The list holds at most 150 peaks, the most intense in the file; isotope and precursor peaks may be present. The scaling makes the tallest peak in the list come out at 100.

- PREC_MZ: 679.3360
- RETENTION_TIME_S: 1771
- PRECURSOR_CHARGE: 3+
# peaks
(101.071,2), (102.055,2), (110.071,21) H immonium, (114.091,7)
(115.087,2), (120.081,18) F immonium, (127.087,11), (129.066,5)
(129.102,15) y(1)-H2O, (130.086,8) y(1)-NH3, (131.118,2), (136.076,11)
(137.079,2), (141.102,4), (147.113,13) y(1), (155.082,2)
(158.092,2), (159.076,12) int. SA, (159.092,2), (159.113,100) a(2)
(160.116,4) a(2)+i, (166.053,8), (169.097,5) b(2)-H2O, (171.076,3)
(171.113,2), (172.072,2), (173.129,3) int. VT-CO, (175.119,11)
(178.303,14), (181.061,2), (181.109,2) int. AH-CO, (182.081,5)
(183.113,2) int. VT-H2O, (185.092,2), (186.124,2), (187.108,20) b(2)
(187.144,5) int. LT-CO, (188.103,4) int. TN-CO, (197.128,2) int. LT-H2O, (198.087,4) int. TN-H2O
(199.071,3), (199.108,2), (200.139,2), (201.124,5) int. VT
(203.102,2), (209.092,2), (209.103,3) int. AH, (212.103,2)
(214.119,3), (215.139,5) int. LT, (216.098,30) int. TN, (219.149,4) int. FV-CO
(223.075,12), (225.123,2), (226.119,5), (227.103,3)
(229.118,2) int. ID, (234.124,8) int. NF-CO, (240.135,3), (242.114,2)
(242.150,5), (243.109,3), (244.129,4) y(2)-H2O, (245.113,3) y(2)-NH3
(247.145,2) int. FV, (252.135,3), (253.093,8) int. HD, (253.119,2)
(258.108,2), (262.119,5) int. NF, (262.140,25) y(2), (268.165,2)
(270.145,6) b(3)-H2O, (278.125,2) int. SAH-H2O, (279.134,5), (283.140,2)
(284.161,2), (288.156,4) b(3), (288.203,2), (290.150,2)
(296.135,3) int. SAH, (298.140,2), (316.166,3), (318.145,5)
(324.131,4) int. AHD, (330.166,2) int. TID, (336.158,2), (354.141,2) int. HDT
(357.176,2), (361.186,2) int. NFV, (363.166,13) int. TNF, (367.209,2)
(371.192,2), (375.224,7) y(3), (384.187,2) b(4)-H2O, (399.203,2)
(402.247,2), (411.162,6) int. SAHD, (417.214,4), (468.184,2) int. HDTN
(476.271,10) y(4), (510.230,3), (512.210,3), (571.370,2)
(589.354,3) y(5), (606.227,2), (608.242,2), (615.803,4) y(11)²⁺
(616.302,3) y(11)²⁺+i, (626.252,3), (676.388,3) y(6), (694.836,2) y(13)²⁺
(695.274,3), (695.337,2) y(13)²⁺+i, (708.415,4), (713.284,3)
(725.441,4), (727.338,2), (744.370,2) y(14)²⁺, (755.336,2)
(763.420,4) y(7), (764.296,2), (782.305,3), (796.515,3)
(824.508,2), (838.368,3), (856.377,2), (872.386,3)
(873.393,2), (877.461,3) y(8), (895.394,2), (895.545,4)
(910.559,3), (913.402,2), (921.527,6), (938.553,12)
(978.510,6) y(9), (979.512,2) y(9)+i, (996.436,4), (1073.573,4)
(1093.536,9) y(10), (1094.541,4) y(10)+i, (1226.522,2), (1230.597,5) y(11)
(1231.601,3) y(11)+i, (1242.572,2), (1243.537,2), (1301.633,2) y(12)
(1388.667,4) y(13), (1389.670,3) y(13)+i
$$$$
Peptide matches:
#1 SVTNFVSAHDTNSSLTIDK, probability 99%
Modifications: none; Cleavages seen: 16 of 18; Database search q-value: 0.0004; Protein: protein-glutamine gamma-glutamyltransferase (O3P69_015979, A0AAW0T978); Residues: 342-360; Measured neutral mass: 2034.986 Da; Order not shown by the fragments: S1-V2, N4-F5

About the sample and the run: The sample was obtained from Scylla paramamosain. Digested with trypsin. Run on Orbitrap Fusion Lumos, fragmented with HCD.